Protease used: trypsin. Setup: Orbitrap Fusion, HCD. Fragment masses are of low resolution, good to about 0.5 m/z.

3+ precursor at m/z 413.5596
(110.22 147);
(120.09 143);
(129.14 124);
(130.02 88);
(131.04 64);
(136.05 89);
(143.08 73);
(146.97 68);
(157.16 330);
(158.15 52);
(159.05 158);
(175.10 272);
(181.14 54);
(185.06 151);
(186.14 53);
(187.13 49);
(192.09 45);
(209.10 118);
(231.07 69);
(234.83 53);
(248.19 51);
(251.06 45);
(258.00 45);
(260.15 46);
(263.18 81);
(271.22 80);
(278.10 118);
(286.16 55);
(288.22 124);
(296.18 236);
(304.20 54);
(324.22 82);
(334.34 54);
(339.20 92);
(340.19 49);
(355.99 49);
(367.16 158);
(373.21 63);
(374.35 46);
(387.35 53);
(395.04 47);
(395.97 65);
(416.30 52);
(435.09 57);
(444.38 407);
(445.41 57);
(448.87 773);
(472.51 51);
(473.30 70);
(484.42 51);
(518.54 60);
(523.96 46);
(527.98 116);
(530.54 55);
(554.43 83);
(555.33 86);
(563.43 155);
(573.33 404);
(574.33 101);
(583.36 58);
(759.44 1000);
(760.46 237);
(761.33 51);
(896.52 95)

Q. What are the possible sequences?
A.
#1 LASAHWEGVLR, secure, 99%

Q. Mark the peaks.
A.
Imm-H: 110.22
a2 or y1-H2O: 157.16
Imm-W: 159.05
y1: 175.10
b2: 185.06
y2-NH3: 271.22
y2: 288.22
y3: 387.35
y4: 444.38
y4 M+1: 445.41
y7(2+): 448.87
y8(2+): 484.42
y9(2+): 527.98
y10-H2O(2+): 554.43
y10(2+): 563.43
y5: 573.33
y5 M+1: 574.33
y6: 759.44
y6 M+1: 760.46
y7: 896.52